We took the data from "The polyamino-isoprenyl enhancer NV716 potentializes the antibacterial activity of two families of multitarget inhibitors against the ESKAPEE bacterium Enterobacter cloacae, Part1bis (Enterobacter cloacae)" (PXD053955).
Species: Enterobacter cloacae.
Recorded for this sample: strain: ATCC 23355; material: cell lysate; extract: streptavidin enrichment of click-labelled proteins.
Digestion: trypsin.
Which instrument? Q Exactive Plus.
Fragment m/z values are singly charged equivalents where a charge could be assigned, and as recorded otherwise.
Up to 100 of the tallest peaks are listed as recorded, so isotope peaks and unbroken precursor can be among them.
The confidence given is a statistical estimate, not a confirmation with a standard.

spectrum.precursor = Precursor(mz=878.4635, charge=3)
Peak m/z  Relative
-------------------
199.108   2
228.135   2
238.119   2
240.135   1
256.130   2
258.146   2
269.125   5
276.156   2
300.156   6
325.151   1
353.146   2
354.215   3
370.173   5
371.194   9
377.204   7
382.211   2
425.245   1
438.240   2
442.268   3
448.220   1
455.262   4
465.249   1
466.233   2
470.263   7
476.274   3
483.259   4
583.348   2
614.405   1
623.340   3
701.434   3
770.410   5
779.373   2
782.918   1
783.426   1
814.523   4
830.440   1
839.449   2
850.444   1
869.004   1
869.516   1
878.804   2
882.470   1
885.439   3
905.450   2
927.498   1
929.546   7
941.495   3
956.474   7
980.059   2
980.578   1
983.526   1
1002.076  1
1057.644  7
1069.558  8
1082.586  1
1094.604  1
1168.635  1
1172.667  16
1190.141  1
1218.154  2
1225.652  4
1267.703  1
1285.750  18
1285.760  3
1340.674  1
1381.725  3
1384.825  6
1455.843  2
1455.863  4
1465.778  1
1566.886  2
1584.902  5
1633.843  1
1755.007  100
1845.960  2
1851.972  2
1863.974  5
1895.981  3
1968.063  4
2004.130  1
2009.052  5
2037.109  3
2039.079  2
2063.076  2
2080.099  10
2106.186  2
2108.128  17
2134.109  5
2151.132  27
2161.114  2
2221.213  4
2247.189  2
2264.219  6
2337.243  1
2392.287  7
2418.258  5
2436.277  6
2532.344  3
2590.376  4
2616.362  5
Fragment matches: y2 +EK 276.156, y3 +T 377.204, y4 +V 476.274, y5 +F 623.340, y6 +F 770.410, y7 +D 885.439, y8 +A 956.474, y9 +I 1069.558, y10 +V 1168.635, y11 +G 1225.652, y12 +D 1340.674, y16 1895.981, y17 +I 2009.052, y18 +A 2080.099, y19 +A 2151.132, y20 +I 2264.219, y22++ +GN 1218.154, y23 +P 2532.344, b2 +TP 199.108, b3 +G 256.130, b4 +N 370.173, b5 +I 483.259, b15++ 782.918, b18 +IAD 1863.974, y2-H2O 258.146, y18-NH3 2063.076, y19-NH3 2134.109, y20-NH3 2247.189, y22-NH3 2418.258, b3-H2O 238.119, b4-NH3 353.146, b5-H2O 465.249, b5-NH3 466.233, b18-H2O 1845.960, a3 228.135, a5 455.262, internal PGN 269.125, internal IAD 300.156, internal PGNI 382.211, b15++ isotope 783.426
Call: TPGNIAAIRPMK[Carbamyl]DGVIADFFVTEK
Conf.: 0.90
Mods: carbamylation on K12
Molecular formula: C118H189N31O35S
Error: +0.1 ppm
Intensity explained: 36%
Neutral mass: 2632.369 Da
Order taken from the database: R9-K12, E23-K24